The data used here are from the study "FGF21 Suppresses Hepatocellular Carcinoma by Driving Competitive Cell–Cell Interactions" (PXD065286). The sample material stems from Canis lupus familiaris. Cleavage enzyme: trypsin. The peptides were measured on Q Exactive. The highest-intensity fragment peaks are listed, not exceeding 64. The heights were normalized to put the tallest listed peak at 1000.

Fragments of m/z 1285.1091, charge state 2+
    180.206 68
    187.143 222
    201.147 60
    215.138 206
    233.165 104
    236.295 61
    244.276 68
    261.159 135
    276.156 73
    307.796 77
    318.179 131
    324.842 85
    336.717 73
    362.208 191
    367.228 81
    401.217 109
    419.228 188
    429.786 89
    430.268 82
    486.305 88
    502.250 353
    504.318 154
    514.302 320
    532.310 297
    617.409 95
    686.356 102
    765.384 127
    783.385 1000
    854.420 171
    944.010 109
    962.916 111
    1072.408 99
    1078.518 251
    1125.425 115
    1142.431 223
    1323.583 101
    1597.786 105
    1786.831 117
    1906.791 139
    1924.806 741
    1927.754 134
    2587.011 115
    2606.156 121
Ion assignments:
276.156  y2
502.250  y4
783.385  y7
854.420  y8
1078.518  y10
1924.806  y17
962.916  y17^2+
215.138  b2
362.208  b3
532.310  b5
1786.831  b16
765.384  y7-H2O
1906.791  y17-H2O
514.302  b5-H2O
187.143  a2
504.318  a5
233.165  LF-CO internal
261.159  LF internal
318.179  FLG internal
Sequence: TLFLGIPDENFEDHSAPPSPEEK
Posterior probability: 85%
Other candidates: TLFGLIPDENFEDHSAPPSPEEK (confidence 5%)
PTMs: none
Chemical formula: C115H169N27O40
Calculated mass: 2568.2020 Da
Error: +0.6 ppm
Explained intensity: 66%
Cleavages seen: 9 of 22
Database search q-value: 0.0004
Stretches of unproven order: T1-L2, L4-G5, P7-D13, H14-S15, P17-S19, P20-E21, E22-K23